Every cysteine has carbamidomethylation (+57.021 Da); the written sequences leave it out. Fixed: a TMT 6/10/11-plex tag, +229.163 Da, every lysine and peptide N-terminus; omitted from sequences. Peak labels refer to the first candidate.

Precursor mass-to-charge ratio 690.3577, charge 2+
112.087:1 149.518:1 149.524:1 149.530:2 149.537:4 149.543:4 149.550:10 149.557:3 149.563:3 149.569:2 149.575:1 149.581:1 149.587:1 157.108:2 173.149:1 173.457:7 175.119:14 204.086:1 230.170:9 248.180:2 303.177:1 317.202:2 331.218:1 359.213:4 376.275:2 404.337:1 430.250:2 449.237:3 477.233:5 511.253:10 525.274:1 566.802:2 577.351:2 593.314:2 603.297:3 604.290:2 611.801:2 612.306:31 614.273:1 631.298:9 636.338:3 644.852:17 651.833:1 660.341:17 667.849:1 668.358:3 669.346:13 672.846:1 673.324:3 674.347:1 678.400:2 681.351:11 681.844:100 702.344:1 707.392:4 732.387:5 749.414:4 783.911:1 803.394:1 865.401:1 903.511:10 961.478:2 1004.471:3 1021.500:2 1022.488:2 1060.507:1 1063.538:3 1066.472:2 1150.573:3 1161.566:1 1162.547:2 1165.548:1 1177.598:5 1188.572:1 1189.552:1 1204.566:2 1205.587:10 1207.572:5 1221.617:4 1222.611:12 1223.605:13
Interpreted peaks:
* 112.087 = imm(R-NH3)
* 157.108 = y1-H2O
* 175.119 = y1
* 230.170 = tag ion
* 303.177 = y2
* 331.218 = a1
* 359.213 = b1
* 430.250 = b2
* 511.253 = y8 2+
* 593.314 = b3
* 603.297 = b8 2+
* 614.273 = y5-NH3
* 631.298 = y5
* 681.351 = precursor-H2O 2+
* 681.844 = precursor-NH3 2+
* 732.387 = b4-NH3
* 749.414 = b4
* 1004.471 = y8-NH3
* 1021.500 = y8
* 1060.507 = b7-NH3
* 1177.598 = a8
* 1188.572 = b8-NH3
* 1205.587 = b8
Best match: EAYRPCAQR (secure)
Molecular formula: C55[13C]4H95N18[15N]O17S
Monoisotopic mass: 1378.6979 Da
Bonds covered: 6 of 8
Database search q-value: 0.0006
Protein: Dynein axonemal heavy chain 2 (DNAH2, Q9P225)
Location: 3605-3613

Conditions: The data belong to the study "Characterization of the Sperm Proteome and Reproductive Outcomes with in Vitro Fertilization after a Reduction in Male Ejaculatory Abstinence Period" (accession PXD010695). The sample derives from Homo sapiens. Recorded for this sample: material: sperm from semen; clinical group: normal. For digestion, trypsin was used. Precursors were fragmented using HCD; instrument: Orbitrap Fusion.